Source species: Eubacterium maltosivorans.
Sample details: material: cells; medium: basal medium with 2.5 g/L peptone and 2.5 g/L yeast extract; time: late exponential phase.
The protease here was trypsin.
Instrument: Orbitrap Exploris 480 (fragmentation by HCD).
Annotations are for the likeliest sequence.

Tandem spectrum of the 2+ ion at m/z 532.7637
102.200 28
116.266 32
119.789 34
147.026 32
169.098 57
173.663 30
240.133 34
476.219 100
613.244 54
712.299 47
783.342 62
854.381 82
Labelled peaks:
* 613.244 = y5
* 712.299 = y6 +V
* 783.342 = y7 +A
* 854.381 = y8 +A
* 476.219 = y9 2+ +P
* 169.098 = internal-PA
* 240.133 = internal-PAA
Match: IPAAVGDYCR (very high)
Error: +0.7 ppm
Matched intensity: 74%
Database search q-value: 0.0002
From protein: Glutamine synthetase (CPZ25_011200, A0A4P9CAY2)
Taxon: Eubacterium maltosivorans